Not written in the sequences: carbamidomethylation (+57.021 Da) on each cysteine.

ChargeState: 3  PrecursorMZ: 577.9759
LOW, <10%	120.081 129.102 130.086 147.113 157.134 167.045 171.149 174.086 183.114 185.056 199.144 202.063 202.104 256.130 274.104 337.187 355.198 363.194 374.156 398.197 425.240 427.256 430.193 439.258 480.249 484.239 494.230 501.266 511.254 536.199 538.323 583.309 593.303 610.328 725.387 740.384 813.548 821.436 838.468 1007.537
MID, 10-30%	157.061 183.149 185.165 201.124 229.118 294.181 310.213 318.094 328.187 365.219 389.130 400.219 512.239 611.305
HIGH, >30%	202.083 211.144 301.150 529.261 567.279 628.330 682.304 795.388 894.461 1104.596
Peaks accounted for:
147.113	y(1)
294.181	y(2)
365.219	y(3)
183.114	y(3)(2+)
480.249	y(4)
567.279	y(5)
682.304	y(6)
795.388	y(7)
398.197	y(7)(2+)
894.461	y(8)
1007.537	y(9)
1104.596	y(10)
202.083	b(2)
301.150	b(3)
400.219	b(4)
529.261	b(5)
628.330	b(6)
725.387	b(7)
838.468	b(8)
129.102	y(1)-H2O
130.086	y(1)-NH3
185.056	b(2)-NH3
511.254	b(5)-H2O
512.239	b(5)-NH3
610.328	b(6)-H2O
611.305	b(6)-NH3
821.436	b(8)-NH3
174.086	a(2)
501.266	a(5)
171.149	internal VV-CO
183.149	internal PL-CO
199.144	internal VV
201.124	internal VE-CO
211.144	internal PL
229.118	internal VE
274.104	internal SDA
310.213	internal VPL
318.094	internal DSD
328.187	internal VVE
389.130	internal DSDA
425.240	internal VEVP
427.256	internal VVEV
439.258	internal EVPL
538.323	internal PLVID
120.081	immonium F
Assignment: SNVVEVPLVIDSDAFK
Match confidence: confident, 99%
Theoretical neutral mass: 1730.9091 Da
Precursor error: -1.8 ppm
Matched intensity: 91%
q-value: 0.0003
Neutral mass: 1730.906 Da
Specificity: one end was not made by the enzyme

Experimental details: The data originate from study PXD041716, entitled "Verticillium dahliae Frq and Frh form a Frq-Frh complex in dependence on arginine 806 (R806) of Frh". The biological source of the sample is Verticillium dahliae JR2. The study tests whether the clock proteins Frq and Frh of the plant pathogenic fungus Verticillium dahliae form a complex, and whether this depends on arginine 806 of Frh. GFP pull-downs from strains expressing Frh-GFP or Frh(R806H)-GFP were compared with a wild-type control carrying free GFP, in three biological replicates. The sample: strain: JR2; material: mycelium; medium: simulated xylem medium; time: 2 days; extract: GFP pull-down eluate. The proteins were cleaved with trypsin. Note that the instrument was Q Exactive HF. Multiply charged fragments may be listed at their singly charged m/z, since the data were charge-deconvoluted.